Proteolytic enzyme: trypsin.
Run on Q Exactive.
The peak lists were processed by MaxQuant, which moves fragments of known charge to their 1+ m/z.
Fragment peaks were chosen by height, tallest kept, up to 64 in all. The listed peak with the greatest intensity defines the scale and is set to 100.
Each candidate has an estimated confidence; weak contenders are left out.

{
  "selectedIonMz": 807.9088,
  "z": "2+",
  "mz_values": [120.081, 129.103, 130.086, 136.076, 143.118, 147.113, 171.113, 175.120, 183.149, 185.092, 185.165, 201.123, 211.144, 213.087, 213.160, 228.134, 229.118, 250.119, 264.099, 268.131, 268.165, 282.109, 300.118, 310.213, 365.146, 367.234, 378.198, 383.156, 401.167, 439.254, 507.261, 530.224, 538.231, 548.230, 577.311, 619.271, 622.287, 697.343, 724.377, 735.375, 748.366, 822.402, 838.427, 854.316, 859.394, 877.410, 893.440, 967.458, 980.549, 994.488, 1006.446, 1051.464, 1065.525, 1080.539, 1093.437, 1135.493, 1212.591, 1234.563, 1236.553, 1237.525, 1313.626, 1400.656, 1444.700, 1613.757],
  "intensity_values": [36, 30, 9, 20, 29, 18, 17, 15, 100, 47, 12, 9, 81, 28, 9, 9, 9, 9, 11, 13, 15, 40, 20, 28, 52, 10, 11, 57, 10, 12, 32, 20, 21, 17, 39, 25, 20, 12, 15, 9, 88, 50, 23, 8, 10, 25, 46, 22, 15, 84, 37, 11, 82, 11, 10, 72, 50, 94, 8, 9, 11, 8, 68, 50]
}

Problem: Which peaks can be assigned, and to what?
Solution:
147.113 y1+ +K
378.198 y4+ +SSG
538.231 y5+ +C[Carbamidomethyl]
748.366 y7+ +PL
877.410 y8+ +E
1006.446 y9+ +E
1135.493 y10+ +E
1234.563 y11+ +V
1444.700 y13+ +PI
171.113 b2+ +GI
268.165 b3+ +P
129.103 y1-H2O+
130.086 y1-NH3+
859.394 y8-H2O+
143.118 a2+
310.213 int(PIV)
439.254 int(PIVE)
697.343 int(PIVEEE)

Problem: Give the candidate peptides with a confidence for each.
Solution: GIPIVEEEPLC[Carbamidomethyl]SSGK
Estimated confidence: firm
Competing matches: none in contention

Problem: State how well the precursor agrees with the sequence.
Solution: Computed m/z 807.9058, giving +3.7 ppm error.

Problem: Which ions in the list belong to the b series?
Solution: b2 and b3.

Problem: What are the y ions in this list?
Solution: y1, y4, y5, y7, y8, y9, y10, y11 and y13.